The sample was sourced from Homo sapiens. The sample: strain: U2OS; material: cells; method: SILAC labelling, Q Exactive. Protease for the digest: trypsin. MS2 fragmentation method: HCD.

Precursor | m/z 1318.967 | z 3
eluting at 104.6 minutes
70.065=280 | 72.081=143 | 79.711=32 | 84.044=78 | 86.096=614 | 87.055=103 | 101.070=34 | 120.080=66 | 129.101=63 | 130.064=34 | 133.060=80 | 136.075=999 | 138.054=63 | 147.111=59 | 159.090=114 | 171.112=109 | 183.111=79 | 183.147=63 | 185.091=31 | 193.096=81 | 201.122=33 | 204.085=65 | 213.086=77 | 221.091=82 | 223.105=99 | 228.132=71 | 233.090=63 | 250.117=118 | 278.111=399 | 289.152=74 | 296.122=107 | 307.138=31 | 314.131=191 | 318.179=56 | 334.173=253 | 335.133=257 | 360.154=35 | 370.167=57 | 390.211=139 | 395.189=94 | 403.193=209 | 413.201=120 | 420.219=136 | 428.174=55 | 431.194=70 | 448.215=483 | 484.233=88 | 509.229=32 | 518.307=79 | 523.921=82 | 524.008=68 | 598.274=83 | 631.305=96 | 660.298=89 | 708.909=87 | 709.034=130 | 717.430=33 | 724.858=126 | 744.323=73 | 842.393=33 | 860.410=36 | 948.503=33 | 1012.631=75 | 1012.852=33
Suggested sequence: IGYNPDTVAFVPISGWNGDNM(ox)LEPSANMPWFKGWK
Probability: 0.80
Runners-up: IGYNPDTVAFVPISGWNGDNMLEPSANM(ox)PWFKGWK - 0.05
These differ only in where the modification sits.
Ion assignments (first sequence): {"136.075": "Imm-Y", "86.096": "Imm-L/I", "448.215": "b4", "278.111": "int(YN)", "70.065": "Imm-P", "335.133": "int(GYN)", "334.173": "b3", "314.131": "int(PDT)", "72.081": "Imm-V", "390.211": "y3", "420.219": "a4", "724.858": "y12^2", "413.201": "int(PDTV)", "250.117": "int(YN-CO)", "159.090": "Imm-W", "171.112": "b2", "296.122": "int(PDT-H2O)", "87.055": "Imm-N", "631.305": "int(PDTVAF)", "660.298": "b6", "484.233": "int(PDTVA)", "221.091": "int(GY)", "193.096": "int(GY-CO)", "518.307": "y4", "183.111": "int(TV-H2O)", "84.044": "Imm-E-H2O", "213.086": "int(PD)", "744.323": "b7-NH3", "431.194": "b4-NH3", "120.080": "Imm-F", "129.101": "y1-H2O", "147.111": "y1", "370.167": "int(PSAN)", "318.179": "int(VAF)", "428.174": "int(NPDT)", "860.410": "b8", "948.503": "y7", "842.393": "b8-H2O", "201.122": "int(TV)", "185.091": "int(PS)"}